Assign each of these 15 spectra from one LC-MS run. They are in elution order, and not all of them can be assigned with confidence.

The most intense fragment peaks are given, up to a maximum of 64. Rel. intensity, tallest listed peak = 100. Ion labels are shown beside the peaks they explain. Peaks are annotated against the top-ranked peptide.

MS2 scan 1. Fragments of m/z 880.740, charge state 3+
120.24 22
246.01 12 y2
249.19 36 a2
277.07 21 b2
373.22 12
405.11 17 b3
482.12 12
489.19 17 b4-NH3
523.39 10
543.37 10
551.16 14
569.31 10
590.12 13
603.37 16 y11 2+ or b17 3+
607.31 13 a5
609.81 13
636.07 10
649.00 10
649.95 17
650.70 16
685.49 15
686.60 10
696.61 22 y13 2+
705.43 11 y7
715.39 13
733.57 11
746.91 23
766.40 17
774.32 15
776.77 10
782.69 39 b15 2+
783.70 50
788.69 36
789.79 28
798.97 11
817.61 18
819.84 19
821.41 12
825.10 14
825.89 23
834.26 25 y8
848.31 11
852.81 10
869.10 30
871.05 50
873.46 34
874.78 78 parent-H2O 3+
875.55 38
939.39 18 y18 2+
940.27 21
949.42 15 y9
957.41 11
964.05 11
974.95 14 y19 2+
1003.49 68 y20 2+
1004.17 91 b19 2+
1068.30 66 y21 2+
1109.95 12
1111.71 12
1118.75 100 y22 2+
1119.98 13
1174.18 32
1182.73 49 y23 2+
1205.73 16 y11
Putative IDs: {"FEQTEGADQGGESVKKDEAASTEAR": 0.99}
PTMs: none
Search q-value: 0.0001
Source protein: NADH-quinone oxidoreductase subunit NuoE (nuoE, A0AAX3WI28)
Organism: Methylorubrum extorquens

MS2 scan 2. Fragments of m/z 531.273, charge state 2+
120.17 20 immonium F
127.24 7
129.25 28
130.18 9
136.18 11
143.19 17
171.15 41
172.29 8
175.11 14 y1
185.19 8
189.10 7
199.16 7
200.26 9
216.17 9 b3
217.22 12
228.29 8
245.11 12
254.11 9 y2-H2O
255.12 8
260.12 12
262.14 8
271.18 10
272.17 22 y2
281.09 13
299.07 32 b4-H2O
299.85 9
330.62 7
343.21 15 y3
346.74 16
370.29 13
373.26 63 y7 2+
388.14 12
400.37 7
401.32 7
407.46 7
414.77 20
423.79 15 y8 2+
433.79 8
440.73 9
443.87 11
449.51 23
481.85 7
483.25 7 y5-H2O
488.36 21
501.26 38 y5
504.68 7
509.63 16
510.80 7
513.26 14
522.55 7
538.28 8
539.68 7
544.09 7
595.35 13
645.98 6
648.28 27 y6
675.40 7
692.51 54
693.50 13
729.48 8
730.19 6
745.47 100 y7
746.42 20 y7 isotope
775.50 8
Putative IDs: {"GASTPFGTAPR": 0.99}
PTMs: none
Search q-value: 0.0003

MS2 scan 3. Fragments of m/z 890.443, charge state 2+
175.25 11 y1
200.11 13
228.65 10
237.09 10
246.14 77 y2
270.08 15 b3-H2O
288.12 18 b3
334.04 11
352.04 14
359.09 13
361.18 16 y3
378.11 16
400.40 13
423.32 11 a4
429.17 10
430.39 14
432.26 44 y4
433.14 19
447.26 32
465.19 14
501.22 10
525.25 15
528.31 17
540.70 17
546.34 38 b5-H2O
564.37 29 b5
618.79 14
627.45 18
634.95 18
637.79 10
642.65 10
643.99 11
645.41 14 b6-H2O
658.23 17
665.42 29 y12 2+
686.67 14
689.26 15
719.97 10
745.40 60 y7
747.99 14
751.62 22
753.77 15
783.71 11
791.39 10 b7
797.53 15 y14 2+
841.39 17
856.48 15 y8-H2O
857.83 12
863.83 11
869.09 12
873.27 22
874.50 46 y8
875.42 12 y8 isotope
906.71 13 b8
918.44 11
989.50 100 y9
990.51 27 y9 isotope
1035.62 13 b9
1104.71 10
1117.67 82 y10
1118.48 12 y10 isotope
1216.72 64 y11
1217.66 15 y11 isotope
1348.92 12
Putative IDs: {"VSTYLVKDEPTDADAR": 0.99}
PTMs: none
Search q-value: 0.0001

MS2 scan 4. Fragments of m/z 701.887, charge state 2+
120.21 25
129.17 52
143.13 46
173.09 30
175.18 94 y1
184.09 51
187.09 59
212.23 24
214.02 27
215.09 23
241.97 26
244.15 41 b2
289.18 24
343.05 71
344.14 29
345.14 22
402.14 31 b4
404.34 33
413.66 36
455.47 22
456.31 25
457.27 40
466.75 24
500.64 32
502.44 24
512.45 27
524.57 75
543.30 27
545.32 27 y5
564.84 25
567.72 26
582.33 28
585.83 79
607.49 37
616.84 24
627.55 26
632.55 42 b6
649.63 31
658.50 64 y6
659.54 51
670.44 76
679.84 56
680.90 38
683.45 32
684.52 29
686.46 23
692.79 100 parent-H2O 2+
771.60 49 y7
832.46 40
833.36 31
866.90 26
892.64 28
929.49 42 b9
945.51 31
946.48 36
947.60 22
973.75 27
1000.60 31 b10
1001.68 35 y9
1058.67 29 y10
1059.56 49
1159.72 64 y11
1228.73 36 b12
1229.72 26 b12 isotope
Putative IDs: {"SRTGTEILAAVER": 0.99}
PTMs: none
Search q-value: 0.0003
Source protein: Ribonuclease D (rnd, A0A2N9AQ72)
Organism: Methylorubrum extorquens

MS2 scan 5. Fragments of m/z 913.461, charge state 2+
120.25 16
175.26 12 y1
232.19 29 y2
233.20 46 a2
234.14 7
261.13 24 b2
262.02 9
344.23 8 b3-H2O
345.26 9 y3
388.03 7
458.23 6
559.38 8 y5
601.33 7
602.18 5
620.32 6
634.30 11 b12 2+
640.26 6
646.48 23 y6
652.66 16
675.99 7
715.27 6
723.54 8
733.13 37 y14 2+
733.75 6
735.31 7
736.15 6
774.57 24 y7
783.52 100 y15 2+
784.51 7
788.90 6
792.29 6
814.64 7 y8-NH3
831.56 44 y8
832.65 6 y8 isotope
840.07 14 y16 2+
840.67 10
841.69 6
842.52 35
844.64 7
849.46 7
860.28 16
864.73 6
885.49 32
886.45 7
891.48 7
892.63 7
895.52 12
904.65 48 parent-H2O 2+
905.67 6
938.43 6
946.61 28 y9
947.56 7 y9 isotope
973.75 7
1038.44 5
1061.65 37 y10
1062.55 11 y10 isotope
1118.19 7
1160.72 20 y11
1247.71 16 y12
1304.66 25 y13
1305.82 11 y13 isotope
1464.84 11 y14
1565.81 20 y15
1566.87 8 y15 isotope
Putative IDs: {"FITC[Carbamidomethyl]GSVDDGKSTLIGR": 0.99}
PTMs: carbamidomethylation on C4
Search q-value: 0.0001
Source protein: Sulfate adenylyltransferase subunit 1 (cysN, A9W4X1)
Organism: Methylorubrum extorquens

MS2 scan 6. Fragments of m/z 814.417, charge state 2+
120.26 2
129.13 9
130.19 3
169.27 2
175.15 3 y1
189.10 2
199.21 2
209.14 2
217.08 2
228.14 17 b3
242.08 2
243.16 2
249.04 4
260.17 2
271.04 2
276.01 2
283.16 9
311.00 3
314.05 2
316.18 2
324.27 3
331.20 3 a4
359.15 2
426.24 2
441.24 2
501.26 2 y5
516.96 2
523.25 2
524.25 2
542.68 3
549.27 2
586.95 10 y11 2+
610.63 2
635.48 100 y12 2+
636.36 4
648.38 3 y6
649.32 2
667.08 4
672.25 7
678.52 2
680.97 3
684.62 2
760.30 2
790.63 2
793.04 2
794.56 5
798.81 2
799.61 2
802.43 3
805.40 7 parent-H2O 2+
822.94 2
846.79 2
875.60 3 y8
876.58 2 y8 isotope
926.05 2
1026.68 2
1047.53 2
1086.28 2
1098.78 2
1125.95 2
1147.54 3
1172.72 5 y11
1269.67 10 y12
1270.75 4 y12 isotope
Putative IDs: {"VAGMPPEAQVFTGPAR": 0.90}
PTMs: none
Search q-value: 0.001
Source protein: Dihydroxy-acid dehydratase (ilvD, A0A1P8QVI2)
Organism: Methylorubrum extorquens

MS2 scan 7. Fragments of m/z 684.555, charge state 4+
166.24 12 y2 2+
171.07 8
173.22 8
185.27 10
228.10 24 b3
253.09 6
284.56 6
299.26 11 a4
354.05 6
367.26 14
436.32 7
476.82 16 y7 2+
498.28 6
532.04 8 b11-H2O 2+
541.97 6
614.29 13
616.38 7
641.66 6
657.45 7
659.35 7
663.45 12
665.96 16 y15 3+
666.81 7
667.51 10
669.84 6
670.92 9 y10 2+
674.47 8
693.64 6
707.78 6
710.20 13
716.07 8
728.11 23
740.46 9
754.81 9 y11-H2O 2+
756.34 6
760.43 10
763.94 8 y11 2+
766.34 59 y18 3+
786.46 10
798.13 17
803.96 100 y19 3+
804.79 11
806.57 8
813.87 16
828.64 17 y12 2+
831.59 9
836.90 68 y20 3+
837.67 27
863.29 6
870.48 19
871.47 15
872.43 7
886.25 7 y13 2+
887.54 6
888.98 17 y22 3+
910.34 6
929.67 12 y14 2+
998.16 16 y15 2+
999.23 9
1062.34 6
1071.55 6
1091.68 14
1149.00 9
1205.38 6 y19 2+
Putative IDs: {"AGVVLDGEHSDEWSWDYAEEERR": 0.99}
PTMs: none
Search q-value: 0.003

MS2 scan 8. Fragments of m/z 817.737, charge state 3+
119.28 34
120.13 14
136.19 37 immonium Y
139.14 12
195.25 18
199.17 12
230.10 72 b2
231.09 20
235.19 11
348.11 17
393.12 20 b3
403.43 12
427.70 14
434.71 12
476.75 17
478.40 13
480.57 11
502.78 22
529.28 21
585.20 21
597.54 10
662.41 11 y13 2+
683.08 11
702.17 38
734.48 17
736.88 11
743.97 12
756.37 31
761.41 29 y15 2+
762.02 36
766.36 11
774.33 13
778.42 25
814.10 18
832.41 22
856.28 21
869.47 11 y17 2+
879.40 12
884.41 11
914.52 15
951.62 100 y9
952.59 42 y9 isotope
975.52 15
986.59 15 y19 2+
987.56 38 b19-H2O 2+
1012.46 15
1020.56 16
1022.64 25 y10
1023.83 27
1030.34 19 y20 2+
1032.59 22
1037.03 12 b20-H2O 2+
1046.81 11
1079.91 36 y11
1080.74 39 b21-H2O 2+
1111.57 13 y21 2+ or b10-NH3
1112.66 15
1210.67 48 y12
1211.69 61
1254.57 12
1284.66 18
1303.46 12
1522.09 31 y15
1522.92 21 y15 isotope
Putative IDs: {"TQYSFSTDPTLMGAPSGHLVSVR": 0.99}
PTMs: none
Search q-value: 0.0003
Source protein: Formate--tetrahydrofolate ligase (fhs, A9VZT0)
Organism: Methylorubrum extorquens

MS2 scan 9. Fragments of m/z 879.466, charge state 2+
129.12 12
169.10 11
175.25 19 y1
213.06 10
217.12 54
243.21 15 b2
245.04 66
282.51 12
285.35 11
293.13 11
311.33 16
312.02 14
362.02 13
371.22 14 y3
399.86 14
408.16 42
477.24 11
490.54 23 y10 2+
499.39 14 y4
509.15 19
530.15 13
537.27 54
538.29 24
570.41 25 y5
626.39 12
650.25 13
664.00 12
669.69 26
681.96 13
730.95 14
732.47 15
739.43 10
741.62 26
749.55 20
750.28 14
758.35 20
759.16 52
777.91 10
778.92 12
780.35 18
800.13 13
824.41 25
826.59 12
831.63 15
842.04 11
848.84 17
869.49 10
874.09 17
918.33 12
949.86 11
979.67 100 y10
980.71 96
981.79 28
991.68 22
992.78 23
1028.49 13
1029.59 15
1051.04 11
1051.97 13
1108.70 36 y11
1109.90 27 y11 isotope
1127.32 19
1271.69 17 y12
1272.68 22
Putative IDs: {"IEPFYEPAAAVAQPVR": 0.99}
PTMs: none
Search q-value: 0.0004

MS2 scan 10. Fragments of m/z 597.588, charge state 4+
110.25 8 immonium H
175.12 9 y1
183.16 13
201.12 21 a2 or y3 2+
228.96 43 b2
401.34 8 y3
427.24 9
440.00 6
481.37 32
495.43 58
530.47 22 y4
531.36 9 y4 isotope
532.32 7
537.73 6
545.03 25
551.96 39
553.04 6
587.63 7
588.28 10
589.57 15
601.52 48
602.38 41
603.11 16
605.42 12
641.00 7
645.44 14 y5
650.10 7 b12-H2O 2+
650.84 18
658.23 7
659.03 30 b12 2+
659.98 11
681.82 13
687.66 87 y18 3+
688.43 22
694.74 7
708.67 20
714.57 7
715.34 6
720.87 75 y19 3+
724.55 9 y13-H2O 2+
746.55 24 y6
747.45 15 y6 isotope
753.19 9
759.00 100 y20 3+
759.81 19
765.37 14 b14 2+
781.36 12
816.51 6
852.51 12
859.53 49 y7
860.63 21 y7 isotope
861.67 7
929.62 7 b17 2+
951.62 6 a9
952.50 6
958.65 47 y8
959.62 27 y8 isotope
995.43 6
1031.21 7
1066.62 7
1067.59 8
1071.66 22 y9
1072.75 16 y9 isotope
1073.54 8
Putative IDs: {"IDVPLRDLGEAHLVLTDELIR": 0.99}
PTMs: none
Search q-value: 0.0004
Source protein: Ribosome maturation factor RimP (rimP, A9W685)
Organism: Methylorubrum extorquens

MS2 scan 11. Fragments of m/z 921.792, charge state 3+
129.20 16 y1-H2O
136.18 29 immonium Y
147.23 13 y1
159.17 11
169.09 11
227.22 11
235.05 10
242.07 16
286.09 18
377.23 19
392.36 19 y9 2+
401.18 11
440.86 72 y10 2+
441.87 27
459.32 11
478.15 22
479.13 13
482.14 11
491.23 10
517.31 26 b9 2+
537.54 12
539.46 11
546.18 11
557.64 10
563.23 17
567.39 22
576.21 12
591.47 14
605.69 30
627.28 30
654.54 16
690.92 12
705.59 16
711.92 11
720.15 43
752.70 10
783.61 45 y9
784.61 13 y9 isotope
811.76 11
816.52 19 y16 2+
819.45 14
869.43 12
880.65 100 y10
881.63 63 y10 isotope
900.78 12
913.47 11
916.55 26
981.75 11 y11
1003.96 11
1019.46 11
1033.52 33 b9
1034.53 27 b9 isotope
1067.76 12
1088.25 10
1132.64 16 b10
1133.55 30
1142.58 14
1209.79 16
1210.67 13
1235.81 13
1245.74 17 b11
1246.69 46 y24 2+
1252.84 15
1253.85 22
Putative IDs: {"DRLEEAGFDVLYVDC[Carbamidomethyl]TPPGGGIGVVK": 0.90}
PTMs: carbamidomethylation on C15
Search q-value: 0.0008

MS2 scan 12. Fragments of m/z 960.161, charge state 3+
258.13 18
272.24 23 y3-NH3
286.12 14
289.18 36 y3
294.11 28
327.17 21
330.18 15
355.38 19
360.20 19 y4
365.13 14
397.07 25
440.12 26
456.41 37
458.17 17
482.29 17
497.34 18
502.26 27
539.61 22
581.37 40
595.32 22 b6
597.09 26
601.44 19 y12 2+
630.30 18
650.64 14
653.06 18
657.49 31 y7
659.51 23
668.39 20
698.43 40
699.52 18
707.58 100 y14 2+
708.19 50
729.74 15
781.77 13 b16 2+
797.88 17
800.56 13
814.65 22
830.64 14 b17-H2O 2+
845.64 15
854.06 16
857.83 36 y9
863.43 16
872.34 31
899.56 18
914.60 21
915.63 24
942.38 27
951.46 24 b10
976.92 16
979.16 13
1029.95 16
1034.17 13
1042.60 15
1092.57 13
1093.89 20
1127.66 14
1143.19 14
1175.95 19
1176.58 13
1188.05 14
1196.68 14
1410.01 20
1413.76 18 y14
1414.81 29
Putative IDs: {"IAPLTVAVADGEQEAPDNETEAALLAAAK": 0.90}
PTMs: none
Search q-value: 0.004

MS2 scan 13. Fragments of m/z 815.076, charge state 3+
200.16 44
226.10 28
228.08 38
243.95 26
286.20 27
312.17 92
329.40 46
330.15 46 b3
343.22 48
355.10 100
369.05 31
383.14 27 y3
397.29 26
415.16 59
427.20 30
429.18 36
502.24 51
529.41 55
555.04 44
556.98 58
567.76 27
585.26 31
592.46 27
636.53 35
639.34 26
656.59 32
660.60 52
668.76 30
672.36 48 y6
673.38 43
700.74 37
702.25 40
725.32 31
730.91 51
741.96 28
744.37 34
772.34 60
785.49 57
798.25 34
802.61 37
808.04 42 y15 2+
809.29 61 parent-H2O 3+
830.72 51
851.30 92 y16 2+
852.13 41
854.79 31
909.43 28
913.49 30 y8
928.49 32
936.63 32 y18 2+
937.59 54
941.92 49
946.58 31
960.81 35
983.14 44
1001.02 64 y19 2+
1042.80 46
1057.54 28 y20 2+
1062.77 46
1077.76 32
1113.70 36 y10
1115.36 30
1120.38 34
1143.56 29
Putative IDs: {"IDTIEGLSDSGELAELQAAFHAR": 0.90}
PTMs: none
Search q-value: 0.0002

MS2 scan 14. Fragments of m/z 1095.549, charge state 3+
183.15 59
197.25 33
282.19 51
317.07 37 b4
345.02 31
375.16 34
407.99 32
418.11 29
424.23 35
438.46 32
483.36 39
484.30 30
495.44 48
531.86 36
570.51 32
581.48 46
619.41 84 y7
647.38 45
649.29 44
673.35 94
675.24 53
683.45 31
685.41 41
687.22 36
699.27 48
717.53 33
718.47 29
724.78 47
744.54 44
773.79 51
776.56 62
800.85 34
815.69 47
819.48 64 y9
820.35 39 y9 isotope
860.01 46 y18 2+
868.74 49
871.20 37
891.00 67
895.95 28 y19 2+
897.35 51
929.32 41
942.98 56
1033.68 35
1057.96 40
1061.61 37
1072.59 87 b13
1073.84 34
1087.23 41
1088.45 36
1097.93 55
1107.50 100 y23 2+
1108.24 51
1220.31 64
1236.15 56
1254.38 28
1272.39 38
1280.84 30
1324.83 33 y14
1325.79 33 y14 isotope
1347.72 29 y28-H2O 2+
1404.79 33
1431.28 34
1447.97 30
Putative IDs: {"SGGDGGAAELADAPPTQAPLALYSGVVTVGADGTAK": 0.90}
PTMs: none
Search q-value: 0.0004
Source protein: Alpha-2-macroglobulin domain protein (Mchl_1670, B7KTK6)
Organism: Methylorubrum extorquens

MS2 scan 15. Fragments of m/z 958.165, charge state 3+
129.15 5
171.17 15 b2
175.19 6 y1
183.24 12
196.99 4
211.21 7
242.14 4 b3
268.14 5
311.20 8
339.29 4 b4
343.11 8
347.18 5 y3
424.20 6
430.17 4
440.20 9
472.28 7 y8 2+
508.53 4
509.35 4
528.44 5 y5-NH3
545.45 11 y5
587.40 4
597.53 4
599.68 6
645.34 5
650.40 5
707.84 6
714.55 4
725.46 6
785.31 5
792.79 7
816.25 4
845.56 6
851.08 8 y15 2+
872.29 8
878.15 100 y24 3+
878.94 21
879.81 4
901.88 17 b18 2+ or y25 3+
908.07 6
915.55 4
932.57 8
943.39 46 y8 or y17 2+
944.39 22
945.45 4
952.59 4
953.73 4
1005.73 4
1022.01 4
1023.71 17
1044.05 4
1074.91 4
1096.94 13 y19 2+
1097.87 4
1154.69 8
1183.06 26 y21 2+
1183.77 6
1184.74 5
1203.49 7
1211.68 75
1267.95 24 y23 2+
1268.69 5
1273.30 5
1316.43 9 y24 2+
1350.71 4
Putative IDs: {"LGAPLGGDFC[Carbamidomethyl]AISLSDNLKPWDVVTAR": 0.50, "LGAPLGGDFC[Carbamidomethyl]ALSLSDNLKPWDVVTAR": 0.50}

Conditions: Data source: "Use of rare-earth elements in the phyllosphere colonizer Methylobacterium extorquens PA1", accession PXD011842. The sample was obtained from Methylorubrum extorquens PA1. Experimental condition: strain: PA1; material: bacterial cells. Protease: trypsin. MS instrument: Orbitrap Fusion | fragmentation: HCD. The fragment scans are low resolution (about ±0.5 m/z).